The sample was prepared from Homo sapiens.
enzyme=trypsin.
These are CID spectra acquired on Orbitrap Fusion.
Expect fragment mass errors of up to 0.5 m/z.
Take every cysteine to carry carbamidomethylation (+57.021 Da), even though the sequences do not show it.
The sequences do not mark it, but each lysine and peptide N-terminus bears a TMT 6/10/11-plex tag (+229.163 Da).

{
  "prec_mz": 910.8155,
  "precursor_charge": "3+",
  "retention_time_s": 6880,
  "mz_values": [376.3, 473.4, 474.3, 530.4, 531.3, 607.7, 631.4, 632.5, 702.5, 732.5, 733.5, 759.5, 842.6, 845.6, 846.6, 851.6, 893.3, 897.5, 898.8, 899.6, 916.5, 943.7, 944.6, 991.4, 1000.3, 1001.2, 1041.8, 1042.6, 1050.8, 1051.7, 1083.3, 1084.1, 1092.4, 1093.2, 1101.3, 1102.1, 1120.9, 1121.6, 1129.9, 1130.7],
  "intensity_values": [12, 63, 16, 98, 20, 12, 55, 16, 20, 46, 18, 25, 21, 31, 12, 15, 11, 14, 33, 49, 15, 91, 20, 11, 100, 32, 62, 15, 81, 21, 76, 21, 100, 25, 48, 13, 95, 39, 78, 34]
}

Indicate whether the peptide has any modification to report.
None to report.

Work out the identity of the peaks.
376.3 -> y1 +K | 473.4 -> y2 +P | 530.4 -> y3 +G | 631.4 -> y4 +T | 732.5 -> y5 +T | 845.6 -> y6 +L | 916.5 -> y7 +A | 607.7 -> y10²⁺ +PSL | 897.5 -> b6 | 702.5 -> b10²⁺ | 759.5 -> b11²⁺ +N | 943.7 -> b15²⁺ | 1000.3 -> b16²⁺ +L | 1050.8 -> b17²⁺ +T | 1101.3 -> b18²⁺ +T | 1129.9 -> b19²⁺ +G | 842.6 -> b13-H2O²⁺ | 474.3 -> y2 isotope | 531.3 -> y3 isotope | 632.5 -> y4 isotope | 733.5 -> y5 isotope | 846.6 -> y6 isotope

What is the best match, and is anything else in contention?
TSHVENDYIDNPSLALTTGPK
Assignment confidence: 99%

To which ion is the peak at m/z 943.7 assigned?
m/z 943.7 corresponds to b15²⁺, i.e. the first 15 residues (TSHVENDYIDNPSLA), charge 2+.